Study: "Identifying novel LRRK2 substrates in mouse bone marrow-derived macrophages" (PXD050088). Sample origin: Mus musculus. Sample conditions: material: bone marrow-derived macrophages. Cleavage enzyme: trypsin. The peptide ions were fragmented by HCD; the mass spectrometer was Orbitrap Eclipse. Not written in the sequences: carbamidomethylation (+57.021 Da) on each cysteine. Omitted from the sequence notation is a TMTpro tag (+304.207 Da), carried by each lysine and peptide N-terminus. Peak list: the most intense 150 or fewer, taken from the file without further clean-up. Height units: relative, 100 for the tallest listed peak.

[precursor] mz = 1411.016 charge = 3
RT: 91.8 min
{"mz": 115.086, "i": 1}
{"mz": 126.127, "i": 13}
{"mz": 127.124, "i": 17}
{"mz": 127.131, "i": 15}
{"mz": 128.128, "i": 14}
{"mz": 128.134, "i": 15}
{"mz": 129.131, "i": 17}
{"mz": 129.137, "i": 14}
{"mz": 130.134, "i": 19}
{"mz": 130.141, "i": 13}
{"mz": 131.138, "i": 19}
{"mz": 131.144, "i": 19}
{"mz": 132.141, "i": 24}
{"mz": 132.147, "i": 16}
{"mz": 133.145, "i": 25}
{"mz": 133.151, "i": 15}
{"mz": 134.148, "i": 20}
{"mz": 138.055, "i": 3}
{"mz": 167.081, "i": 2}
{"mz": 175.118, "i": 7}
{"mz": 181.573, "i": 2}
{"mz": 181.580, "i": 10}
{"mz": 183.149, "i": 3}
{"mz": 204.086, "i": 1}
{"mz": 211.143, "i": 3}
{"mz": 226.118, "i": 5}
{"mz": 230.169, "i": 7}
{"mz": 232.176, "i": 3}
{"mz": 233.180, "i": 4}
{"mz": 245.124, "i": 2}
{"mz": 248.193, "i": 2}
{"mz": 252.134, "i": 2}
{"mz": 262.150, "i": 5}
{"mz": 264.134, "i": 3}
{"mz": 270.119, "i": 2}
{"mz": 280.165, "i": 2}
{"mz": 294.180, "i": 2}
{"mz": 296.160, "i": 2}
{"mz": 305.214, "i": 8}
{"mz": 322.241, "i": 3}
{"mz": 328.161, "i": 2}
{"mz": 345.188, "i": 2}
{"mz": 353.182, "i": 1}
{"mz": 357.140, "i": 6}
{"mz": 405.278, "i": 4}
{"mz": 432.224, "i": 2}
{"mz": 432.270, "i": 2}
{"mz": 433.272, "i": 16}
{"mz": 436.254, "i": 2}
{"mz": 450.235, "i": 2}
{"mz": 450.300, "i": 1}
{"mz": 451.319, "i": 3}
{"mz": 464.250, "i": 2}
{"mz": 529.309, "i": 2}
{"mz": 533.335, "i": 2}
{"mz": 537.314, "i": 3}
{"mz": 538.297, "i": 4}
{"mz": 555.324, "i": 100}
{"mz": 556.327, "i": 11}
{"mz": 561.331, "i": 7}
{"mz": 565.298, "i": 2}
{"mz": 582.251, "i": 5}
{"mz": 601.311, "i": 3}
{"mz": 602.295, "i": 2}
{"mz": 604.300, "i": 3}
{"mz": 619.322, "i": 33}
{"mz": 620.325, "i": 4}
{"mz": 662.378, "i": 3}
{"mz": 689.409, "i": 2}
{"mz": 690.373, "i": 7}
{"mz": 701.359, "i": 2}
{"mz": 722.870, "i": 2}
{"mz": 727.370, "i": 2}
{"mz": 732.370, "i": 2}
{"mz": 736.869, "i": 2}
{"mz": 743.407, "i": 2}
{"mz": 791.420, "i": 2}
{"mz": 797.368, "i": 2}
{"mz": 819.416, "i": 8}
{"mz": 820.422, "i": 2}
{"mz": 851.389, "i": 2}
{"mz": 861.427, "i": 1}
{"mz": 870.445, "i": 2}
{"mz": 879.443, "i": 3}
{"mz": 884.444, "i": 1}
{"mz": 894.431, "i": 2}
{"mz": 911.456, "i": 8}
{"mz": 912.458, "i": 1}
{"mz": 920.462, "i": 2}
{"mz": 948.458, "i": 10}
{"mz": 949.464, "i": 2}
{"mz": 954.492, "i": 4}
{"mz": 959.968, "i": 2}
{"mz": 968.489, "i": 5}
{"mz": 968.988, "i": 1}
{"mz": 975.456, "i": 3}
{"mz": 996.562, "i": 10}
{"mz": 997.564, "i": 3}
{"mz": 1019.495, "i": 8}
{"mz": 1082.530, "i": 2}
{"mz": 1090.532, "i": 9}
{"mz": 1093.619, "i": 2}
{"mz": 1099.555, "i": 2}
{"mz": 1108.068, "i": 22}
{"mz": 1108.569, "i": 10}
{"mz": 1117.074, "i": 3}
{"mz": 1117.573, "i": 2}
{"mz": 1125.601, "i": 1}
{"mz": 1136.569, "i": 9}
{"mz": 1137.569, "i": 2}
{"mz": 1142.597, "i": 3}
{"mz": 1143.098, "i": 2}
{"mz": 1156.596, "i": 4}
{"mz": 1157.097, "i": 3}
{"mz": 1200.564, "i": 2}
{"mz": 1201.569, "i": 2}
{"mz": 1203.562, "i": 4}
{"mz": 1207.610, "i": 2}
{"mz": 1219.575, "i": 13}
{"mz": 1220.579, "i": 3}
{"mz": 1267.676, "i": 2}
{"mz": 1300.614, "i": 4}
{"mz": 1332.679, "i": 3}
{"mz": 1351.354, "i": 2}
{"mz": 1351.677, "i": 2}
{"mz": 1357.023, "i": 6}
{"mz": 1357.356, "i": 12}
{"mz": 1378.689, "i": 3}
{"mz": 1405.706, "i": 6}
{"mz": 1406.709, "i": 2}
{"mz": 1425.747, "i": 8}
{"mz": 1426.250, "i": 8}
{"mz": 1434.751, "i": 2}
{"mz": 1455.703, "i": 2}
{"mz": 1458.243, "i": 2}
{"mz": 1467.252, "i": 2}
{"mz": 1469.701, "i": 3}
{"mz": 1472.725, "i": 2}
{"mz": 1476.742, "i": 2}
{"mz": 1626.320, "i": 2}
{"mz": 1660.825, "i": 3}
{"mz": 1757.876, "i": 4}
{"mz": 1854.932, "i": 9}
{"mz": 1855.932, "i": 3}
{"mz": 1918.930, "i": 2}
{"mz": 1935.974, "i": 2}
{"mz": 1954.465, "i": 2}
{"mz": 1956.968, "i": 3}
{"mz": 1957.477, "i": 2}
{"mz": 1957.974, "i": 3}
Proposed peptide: QQEEEAAEPRPPTPAPLS[Phospho]PPPSAPTAPQPSGDPLM[Oxidation]SR, probability 0.95
PTMs: phosphorylation on S18 and oxidation on M35; Elemental formula: C173[13C]7H286N47[15N]2O64PS; Monoisotopic mass: 4230.0265 Da; Matched intensity: 78%; Species: Mus musculus; Order not fixed by the main ion series: P9-R10, P11-T13, P14-A15, P16-S18, P19-A23, P24-A26, P27-Q28, P29-D32, P33-M35
Interpreted peaks: reporter ion (126.127), reporter ion (127.124), reporter ion (127.131), reporter ion (128.128), reporter ion (128.134), reporter ion (129.131), reporter ion (129.137), reporter ion (130.134), reporter ion (130.141), reporter ion (131.138), reporter ion (131.144), reporter ion (132.141), reporter ion (132.147), reporter ion (133.145), reporter ion (133.151), reporter ion (134.148), y1 (175.118), y2-NH3 (245.124), y2 (262.150), internal-PPT (296.160), tag ion (305.214), y3-CH4SO (345.188), internal-PPSA (353.182), internal-PSGD (357.140), a1 (405.278), b1 (433.272), internal-PPPSA (450.235), internal-PPTPA (464.250), a2 (533.335), y5-CH4SO (555.324), y5-CH4SO iso1 (556.327), b2 (561.331), internal-PQPSGD (582.251), y5-H2O (601.311), y5-NH3 (602.295), y5 (619.322), y5 iso1 (620.325), a3 (662.378), b3 (690.373), y7-CH4SO (727.370), b10^2 (736.869), a4 (791.420), b4 (819.416), b4 iso1 (820.422), b13^2 (884.444), y9-CH4SO (911.456), y9-CH4SO iso1 (912.458), a5 (920.462), b5 (948.458), b5 iso1 (949.464), y19^2 (959.968), b15^2 (968.489), b15^2 iso1 (968.988), y9 (975.456), b6 (1019.495), b7 (1090.532), y22-H3PO4^2 (1099.555), b18-H3PO4^2 (1108.068), b18-H3PO4^2 iso1 (1108.569), y11-CH4SO (1136.569), y11-CH4SO iso1 (1137.569), b19-H3PO4^2 (1156.596), b19-H3PO4^2 iso1 (1157.097), y11 (1200.564), y11 iso1 (1201.569), y12-CH4SO (1207.610), b8 (1219.575), b8 iso1 (1220.579), b23-H3PO4^2 (1332.679), y14-CH4SO (1405.706), y14-CH4SO iso1 (1406.709), b10-NH3 (1455.703), b26-H3PO4^2 (1467.252), y14 (1469.701), b10 (1472.725), y15-CH4SO (1476.742), y17-CH4SO (1660.825), b32-H3PO4^2 (1757.876), y19-CH4SO (1854.932), y19-CH4SO iso1 (1855.932), y19 (1918.930), b15 (1935.974)